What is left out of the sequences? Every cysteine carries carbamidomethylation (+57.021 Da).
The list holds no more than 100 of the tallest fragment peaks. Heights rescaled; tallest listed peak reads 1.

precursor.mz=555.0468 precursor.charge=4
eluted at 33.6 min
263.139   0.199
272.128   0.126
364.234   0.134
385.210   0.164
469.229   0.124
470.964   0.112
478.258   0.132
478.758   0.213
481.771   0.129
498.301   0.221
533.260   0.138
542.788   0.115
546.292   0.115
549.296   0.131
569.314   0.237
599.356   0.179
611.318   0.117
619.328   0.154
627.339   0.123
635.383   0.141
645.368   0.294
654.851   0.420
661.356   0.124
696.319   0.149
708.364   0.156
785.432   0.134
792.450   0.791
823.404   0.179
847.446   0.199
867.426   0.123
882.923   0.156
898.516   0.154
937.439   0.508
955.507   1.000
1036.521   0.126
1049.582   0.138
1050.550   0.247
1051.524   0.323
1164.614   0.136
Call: LLLIHGTADDNVYFFHTLK
Confidence: 90%
Molecular formula: C105H157N25O28; Calculated mass: 2216.1630 Da; Precursor mass error: -2.2 ppm; Intensity explained: 34%; Cleavages seen: 6 of 18; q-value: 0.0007; Neutral mass: 2216.158 Da; Order not fixed by the main ion series: H5-D10, N11-V12, H16-K19
Ion assignments:
498.301: y(4)
645.368: y(5) +F
792.450: y(6) +F
955.507: y(7) +Y
478.258: y(7)²⁺
882.923: y(15)²⁺
1049.582: b(10)
364.234: internal-LIH

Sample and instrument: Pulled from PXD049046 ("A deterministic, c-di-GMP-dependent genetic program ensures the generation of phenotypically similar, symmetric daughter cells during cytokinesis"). Sampled organism(s): Myxococcus xanthus. Conditions of this sample: material: cells; treatment: biotin 100 µM and cephalexin 35 µg/ml; time: 4 h; medium: 1% CTT liquid medium; extract: streptavidin enrichment of biotinylated proteins, on-bead tryptic digest. The protease used was trypsin. Acquisition details: instrument Orbitrap Exploris 480, fragmentation HCD.